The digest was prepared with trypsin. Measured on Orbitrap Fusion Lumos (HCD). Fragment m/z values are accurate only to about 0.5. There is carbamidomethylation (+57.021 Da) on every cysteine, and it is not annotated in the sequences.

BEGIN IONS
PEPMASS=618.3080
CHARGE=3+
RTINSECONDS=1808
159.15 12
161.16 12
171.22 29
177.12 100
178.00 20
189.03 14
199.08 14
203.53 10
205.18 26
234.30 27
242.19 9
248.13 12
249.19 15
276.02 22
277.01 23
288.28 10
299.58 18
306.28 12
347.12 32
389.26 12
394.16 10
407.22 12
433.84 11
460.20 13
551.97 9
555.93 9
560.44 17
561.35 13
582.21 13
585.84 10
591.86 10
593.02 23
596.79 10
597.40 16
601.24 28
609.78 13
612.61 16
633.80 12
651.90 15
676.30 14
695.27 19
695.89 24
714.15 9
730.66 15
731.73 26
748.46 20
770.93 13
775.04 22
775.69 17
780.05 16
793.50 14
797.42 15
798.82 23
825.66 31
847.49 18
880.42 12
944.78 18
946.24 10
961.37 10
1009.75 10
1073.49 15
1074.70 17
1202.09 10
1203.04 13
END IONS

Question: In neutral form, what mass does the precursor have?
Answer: The calculation (m/z − 1.00728) × 3 returns 1851.902 Da.

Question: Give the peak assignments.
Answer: {"234.30": "y(2) +SK", "347.12": "y(3) +L", "460.20": "y(4) +L", "597.40": "y(5) +H", "797.42": "y(7) +TV", "944.78": "y(8) +M(ox)", "1073.49": "y(9) +E", "601.24": "y(10) 2+ +Q", "651.90": "y(11) 2+ +T", "205.18": "b(2) +GF", "306.28": "b(3) +T", "288.28": "b(3)-H2O", "177.12": "a(2)", "612.61": "prec-H2O 3+"}

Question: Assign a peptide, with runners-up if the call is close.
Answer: GFTSASTQEM(ox)TVHLLSK - 99%

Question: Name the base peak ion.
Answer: The ion observed at m/z 177.12 is a(2). It represents the first 2 residues (GF), charge 1+, minus CO.

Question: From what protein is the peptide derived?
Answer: Protein furry homolog-like (FRYL, O94915, Homo sapiens), residues 2066 to 2082.

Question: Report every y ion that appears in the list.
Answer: y2, y3, y4, y5, y7, y8, y9, y10 and y11.

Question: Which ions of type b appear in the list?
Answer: b2 and b3.